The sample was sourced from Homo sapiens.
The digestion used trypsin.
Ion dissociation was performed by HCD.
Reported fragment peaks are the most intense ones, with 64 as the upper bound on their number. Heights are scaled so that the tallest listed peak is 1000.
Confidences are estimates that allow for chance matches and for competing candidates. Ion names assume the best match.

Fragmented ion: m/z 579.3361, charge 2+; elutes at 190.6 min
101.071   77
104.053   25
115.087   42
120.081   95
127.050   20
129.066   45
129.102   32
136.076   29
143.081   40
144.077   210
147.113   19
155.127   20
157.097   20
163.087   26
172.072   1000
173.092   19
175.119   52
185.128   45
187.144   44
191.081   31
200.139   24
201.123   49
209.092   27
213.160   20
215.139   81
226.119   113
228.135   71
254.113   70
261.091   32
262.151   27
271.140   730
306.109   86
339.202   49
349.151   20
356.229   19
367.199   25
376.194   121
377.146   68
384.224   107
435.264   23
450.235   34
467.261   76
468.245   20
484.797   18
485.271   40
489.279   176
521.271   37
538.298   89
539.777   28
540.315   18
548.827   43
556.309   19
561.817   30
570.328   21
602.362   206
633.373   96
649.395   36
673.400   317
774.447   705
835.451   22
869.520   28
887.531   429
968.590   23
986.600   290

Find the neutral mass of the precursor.
Taking the proton mass 1.00728 off the m/z and then multiplying by 2 gives 1156.658 Da.

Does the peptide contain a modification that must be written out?
Yes. Mods: carbamylation on the N-terminus.

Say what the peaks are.
175.12 -> y1 +R, 262.15 -> y2 +S, 376.19 -> y3 +N, 489.28 -> y4 +L, 602.36 -> y5 +L, 673.40 -> y6 +A, 774.45 -> y7 +T, 887.53 -> y8 +L, 986.60 -> y9 +V, 172.07 -> b1 +[Carbamyl]-Q, 271.14 -> b2 +V, 384.22 -> b3 +L, 485.27 -> b4 +T, 556.31 -> b5 +A, 869.52 -> y8-H2O, 435.26 -> y8-H2O++, 968.59 -> y9-H2O, 484.80 -> y9-H2O++, 254.11 -> b2-NH3, 367.20 -> b3-NH3, 467.26 -> b4-H2O, 468.25 -> b4-NH3, 538.30 -> b5-H2O, 144.08 -> a1, 356.23 -> a3, 570.33 -> precursor-H2O++, 173.09 -> internal-TA, 185.13 -> internal-AL, 187.14 -> internal-LT-CO, 200.14 -> internal-LN-CO, 213.16 -> internal-VL, 215.14 -> internal-LT, 228.14 -> internal-LN, 101.07 -> imm. Q

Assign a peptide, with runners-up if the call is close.
* [Carbamyl]-QVLTALLNSR (almost certain)

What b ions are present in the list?
b1, b2, b3, b4 and b5.

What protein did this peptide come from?
Histone-lysine N-methyltransferase 2A (KMT2A, Q03164), residues 1646 to 1655.

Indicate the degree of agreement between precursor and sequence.
Against the calculated m/z of 579.3355, the error is +1.1 ppm.

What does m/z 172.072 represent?
m/z 172.072, ion b1, the first residue (Q), charge 1+.